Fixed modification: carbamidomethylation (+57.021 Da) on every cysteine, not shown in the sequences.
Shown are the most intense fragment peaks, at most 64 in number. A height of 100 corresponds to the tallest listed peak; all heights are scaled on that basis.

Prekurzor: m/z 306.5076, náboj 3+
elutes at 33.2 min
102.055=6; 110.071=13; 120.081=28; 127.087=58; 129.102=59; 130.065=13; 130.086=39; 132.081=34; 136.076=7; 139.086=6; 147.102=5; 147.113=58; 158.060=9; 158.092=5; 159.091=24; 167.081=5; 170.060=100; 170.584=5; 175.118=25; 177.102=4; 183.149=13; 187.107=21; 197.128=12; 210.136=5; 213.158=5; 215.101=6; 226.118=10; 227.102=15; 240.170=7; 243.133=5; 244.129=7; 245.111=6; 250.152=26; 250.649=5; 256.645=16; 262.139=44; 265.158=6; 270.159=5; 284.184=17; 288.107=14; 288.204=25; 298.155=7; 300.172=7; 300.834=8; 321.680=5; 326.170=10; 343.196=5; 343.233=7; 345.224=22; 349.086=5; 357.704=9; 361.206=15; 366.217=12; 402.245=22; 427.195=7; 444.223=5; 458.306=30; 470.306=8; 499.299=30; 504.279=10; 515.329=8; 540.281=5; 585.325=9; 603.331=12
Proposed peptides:
1) WKELVDK: 99%
Modified residues: none | Elemental formula: C43H68N10O12 | Theoretical neutral mass: 916.5018 Da | Precursor mass error: -0.9 ppm | Observed mass: 916.501 Da | Residues whose order the peaks leave open: none
Peak assignments:
mz,ion
147.113,y1
262.139,y2
361.206,y3
603.331,y5
366.217,y6 2+
158.092,b2 2+
444.223,b3
129.102,y1-H2O
130.086,y1-NH3
244.129,y2-H2O
245.111,y2-NH3
343.196,y3-H2O
585.325,y5-H2O
357.704,y6-NH3 2+
298.155,b2-NH3
427.195,b3-NH3
540.281,b4-NH3
300.834,precursor-NH3 3+
102.055,Imm-E
159.091,Imm-W

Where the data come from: organism=Marchantia polymorpha. Sample details: run type: fraction series; material: thallus with rhizoids; pooled conditions: Tak-1, Tak-2, Mpfer-1, Mpmri-1; extract: strong cation exchange fractionation; fraction: SCX fraction 8. Protein digestion was performed with trypsin. Which instrument and fragmentation? Q Exactive Plus and HCD.